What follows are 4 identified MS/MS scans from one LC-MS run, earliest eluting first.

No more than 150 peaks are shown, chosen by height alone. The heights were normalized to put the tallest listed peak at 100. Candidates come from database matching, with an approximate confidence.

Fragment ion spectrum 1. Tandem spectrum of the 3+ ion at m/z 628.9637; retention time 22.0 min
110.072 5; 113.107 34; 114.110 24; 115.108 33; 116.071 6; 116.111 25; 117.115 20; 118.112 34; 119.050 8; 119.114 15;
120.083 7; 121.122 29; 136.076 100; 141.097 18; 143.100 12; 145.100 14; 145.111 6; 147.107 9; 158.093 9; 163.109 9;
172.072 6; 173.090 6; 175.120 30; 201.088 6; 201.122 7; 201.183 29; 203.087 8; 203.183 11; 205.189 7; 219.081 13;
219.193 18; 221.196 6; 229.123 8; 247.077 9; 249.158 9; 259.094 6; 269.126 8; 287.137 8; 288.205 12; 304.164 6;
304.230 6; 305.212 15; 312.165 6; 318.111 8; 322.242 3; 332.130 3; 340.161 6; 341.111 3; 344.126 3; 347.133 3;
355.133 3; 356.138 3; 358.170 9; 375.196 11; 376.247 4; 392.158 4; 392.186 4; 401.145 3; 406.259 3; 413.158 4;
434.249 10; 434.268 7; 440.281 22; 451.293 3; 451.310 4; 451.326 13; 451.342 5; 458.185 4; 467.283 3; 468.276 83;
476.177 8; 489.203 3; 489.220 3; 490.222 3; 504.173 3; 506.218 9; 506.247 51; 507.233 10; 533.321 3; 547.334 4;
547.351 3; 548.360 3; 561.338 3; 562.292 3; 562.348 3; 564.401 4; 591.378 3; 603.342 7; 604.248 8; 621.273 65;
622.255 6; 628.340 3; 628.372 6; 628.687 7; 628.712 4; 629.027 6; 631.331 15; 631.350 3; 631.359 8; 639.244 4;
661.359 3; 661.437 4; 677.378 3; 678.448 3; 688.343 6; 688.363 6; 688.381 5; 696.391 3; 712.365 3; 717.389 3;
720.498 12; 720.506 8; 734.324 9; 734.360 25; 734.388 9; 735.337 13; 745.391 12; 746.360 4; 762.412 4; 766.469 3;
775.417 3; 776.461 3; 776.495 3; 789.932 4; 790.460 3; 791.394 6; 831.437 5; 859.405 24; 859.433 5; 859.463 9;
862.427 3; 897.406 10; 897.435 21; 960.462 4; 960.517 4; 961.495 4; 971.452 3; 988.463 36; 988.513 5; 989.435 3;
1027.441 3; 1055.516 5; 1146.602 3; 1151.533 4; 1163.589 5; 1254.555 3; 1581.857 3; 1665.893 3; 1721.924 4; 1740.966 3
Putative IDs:
1. [iTRAQ8plex]-YYGGNEYIDMAER 99%
PTMs: an iTRAQ 8-plex tag on the N-terminus
Backbone bonds with an ion: 12 of 12
Peak assignments: 113.107 is tag reporter; 114.110 is tag reporter; 115.108 is tag reporter; 116.111 is tag reporter; 117.115 is tag reporter; 118.112 is tag reporter; 119.114 is tag reporter; 121.122 is tag reporter; 136.076 is Y immonium; 158.093 is y1-NH3; 172.072 is internal-GN; 175.120 is y1; 201.088 is internal-AE; 203.087 is internal-MA; 219.081 is internal-DM-CO; 247.077 is internal-DM; 287.137 is y2-NH3; 304.164 is y2; 305.212 is whole tag; 318.111 is internal-DMA; 332.130 is internal-MAE; 358.170 is y3-NH3; 375.196 is y3; 392.158 is internal-YGGN; 392.186 is internal-YID; 440.281 is a1; 468.276 is b1; 489.220 is y4-NH3; 506.247 is y4; 603.342 is a2; 604.248 is y5-NH3; 621.273 is y5; 631.331 is b2; 688.363 is b3; 717.389 is a4; 734.360 is y6; 745.391 is b4; 831.437 is a5; 859.433 is b5; 897.406 is y7; 971.452 is b6-NH3; 988.463 is b6; 1151.533 is b7; 1254.555 is y11

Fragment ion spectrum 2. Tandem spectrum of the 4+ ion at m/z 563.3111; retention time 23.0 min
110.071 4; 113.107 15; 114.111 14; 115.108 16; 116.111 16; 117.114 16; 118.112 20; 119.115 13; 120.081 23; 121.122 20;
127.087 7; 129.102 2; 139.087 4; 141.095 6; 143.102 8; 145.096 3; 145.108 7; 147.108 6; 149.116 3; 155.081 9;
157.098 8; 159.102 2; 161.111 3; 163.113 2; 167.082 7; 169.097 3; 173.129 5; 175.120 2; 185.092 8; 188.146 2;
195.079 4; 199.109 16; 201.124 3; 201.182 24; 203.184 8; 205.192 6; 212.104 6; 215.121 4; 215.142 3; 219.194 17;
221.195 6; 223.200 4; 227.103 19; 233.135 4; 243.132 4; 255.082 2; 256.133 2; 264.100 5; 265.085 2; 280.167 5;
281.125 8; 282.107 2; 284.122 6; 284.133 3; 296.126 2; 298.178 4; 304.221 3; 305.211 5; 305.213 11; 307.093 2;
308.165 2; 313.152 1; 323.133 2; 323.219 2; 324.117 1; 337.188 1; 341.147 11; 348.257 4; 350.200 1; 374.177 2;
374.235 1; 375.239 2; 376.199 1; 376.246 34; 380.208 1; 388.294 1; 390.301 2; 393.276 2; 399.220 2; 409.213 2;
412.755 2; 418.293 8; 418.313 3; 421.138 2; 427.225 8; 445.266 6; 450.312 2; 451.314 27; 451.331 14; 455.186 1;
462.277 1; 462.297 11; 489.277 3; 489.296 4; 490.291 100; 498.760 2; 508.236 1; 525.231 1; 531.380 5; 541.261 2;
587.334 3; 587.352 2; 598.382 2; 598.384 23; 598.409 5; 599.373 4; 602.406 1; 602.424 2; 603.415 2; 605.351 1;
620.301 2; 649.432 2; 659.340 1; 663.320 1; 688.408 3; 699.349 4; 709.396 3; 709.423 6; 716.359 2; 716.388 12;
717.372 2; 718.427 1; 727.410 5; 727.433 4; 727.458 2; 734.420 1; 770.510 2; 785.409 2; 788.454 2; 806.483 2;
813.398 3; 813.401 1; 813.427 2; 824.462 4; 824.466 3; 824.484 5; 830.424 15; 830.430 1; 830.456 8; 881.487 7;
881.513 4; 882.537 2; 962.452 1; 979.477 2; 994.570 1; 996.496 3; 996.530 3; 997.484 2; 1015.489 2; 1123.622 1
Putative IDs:
1. [iTRAQ8plex]-ANPENPSIELGPEFK[iTRAQ8plex] 99%
PTMs: an iTRAQ 8-plex tag on the N-terminus and an iTRAQ 8-plex tag on K15
Backbone bonds with an ion: 12 of 14
Peak assignments: 113.107 is tag reporter; 114.111 is tag reporter; 115.108 is tag reporter; 116.111 is tag reporter; 117.114 is tag reporter; 118.112 is tag reporter; 119.115 is tag reporter; 121.122 is tag reporter; 280.167 is internal-PSI-H2O; 284.122 is internal-GPE; 298.178 is internal-PSI; 305.213 is whole tag; 323.133 is internal-NPE-H2O; 341.147 is internal-NPE; 348.257 is a1; 376.246 is b1; 451.314 is y1; 455.186 is internal-NPEN; 462.297 is a2; 489.277 is y6-NH3^2; 490.291 is b2; 525.231 is internal-PENPS; 587.352 is b3; 598.384 is y2; 699.349 is b4-NH3; 709.423 is y3-H2O; 716.388 is b4; 727.433 is y3; 806.483 is y4-H2O; 813.398 is b5-NH3; 824.484 is y4; 830.424 is b5; 881.513 is y5; 994.570 is y6; 996.496 is b7-H2O; 997.484 is b7-NH3; 1123.622 is y7

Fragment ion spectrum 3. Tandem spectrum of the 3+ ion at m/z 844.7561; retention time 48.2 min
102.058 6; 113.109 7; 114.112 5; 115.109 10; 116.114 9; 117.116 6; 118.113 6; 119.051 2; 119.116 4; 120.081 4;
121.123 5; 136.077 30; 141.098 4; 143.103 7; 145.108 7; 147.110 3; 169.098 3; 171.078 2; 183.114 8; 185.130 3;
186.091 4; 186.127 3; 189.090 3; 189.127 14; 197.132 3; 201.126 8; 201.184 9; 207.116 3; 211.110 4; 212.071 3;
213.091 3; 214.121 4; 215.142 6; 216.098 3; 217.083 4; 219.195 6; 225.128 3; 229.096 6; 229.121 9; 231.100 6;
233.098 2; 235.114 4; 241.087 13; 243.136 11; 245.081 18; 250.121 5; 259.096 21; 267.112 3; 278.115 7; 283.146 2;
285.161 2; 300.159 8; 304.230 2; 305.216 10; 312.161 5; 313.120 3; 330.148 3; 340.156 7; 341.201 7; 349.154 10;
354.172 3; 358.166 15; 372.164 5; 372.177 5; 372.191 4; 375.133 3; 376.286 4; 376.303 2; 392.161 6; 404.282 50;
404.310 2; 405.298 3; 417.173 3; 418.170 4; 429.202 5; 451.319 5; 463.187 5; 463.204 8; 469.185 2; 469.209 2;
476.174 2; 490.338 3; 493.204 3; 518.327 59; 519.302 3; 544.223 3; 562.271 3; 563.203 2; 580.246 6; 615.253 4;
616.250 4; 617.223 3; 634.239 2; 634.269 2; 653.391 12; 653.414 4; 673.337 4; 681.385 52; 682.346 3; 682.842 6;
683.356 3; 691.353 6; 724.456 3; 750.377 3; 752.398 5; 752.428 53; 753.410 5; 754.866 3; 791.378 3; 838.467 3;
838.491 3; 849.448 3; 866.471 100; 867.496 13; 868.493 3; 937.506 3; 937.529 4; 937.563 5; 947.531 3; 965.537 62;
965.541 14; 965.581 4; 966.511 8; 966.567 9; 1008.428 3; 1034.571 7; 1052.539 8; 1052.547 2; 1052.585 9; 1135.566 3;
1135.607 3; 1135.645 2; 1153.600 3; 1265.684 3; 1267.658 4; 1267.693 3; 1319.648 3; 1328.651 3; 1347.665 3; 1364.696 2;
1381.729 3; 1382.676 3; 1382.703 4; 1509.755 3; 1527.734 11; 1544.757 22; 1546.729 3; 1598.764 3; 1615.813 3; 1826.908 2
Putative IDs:
1. [iTRAQ8plex]-VNYANVSTNNYALDEIEEVA 99%
PTMs: an iTRAQ 8-plex tag on the N-terminus
Backbone bonds with an ion: 13 of 19
Peak assignments: 113.109 is tag reporter; 114.112 is tag reporter; 115.109 is tag reporter; 116.114 is tag reporter; 117.116 is tag reporter; 118.113 is tag reporter; 119.116 is tag reporter; 136.077 is Y immonium; 185.130 is internal-AL; 189.127 is y2; 201.126 is internal-LD-CO; 216.098 is internal-TN; 229.121 is internal-LD; 243.136 is internal-EI; 250.121 is internal-NY-CO; 278.115 is internal-NY; 300.159 is y3-H2O; 305.216 is whole tag; 349.154 is internal-NYA; 372.177 is internal-EIE; 372.191 is internal-ANVS; 376.286 is a1; 404.282 is b1; 417.173 is internal-STNN; 429.202 is y4-H2O; 490.338 is a2; 493.204 is internal-TNNY; 518.327 is b2; 653.391 is a3; 681.385 is b3; 752.428 is b4; 849.448 is b5-NH3; 866.471 is b5; 947.531 is b6-H2O; 965.537 is b6; 1034.571 is b7-H2O; 1052.585 is b7; 1135.607 is b8-H2O; 1153.600 is b8; 1267.658 is b9; 1364.696 is b10-NH3; 1381.729 is b10; 1527.734 is b11-NH3; 1544.757 is b11; 1598.764 is b12-NH3; 1615.813 is b12; 1826.908 is b14-NH3

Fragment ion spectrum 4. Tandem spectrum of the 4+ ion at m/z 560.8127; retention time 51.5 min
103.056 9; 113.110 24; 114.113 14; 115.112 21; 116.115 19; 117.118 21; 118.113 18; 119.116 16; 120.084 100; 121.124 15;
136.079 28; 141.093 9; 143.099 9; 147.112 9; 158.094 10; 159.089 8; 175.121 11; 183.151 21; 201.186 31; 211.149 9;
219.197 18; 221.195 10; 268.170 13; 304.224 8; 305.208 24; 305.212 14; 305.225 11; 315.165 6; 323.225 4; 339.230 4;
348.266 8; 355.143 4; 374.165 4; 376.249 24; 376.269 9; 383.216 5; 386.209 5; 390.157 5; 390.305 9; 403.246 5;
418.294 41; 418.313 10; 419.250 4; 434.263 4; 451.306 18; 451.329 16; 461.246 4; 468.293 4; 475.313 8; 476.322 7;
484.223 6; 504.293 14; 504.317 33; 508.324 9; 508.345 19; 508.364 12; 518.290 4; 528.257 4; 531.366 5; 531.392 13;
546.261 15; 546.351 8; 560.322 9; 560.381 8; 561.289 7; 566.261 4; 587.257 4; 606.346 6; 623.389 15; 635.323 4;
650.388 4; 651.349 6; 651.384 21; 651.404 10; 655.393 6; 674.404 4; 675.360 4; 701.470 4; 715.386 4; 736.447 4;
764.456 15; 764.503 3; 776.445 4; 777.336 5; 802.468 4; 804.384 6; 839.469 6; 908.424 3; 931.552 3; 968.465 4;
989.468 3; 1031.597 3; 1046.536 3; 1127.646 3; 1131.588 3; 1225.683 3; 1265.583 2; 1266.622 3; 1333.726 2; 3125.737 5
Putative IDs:
1. [iTRAQ8plex]-AQFLPLGYDEFFGK[iTRAQ8plex] 99%
PTMs: an iTRAQ 8-plex tag on the N-terminus and an iTRAQ 8-plex tag on K14
Backbone bonds with an ion: 10 of 13
Peak assignments: 113.110 is tag reporter; 114.113 is tag reporter; 115.112 is tag reporter; 116.115 is tag reporter; 117.118 is tag reporter; 118.113 is tag reporter; 119.116 is tag reporter; 136.079 is Y immonium; 305.212 is whole tag; 376.249 is b1; 504.317 is b2; 508.345 is y2; 623.389 is a3; 651.384 is b3; 655.393 is y3; 764.456 is b4; 802.468 is y4; 1031.597 is b7; 1046.536 is y6; 1266.622 is y8

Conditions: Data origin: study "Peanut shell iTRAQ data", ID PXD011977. The analysed material came from Arachis hypogaea. The sample: run type: fraction series; material: shell; extract: high-pH reversed-phase peptide fraction; itraq channels: mixed treatment conditions. Digestion: trypsin. Instrument: TripleTOF 5600.